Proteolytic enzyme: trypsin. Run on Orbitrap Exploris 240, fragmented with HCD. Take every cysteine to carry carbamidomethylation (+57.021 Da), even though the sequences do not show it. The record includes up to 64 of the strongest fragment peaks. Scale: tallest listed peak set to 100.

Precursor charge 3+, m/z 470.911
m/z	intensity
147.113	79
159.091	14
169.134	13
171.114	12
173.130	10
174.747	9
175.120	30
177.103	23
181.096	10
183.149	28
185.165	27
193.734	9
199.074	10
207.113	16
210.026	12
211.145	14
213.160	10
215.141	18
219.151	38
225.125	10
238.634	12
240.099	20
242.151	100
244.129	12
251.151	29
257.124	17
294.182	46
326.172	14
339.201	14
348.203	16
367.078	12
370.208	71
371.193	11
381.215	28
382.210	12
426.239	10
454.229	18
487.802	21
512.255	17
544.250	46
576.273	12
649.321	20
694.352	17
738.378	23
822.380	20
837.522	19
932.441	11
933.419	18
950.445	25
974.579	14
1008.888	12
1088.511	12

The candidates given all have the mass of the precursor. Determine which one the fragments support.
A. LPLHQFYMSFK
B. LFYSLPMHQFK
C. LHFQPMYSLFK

The answer is A.

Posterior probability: 99%
Fragment ions:
ion	m/z
y1	147.113
a2	183.149
b2	211.145
y2	294.182
PLH internal	348.203
y3	381.215
y4	512.255
y8²⁺	544.250
y10²⁺	649.321
y6	822.380
y7-H2O	932.441
y7-NH3	933.419
y7	950.445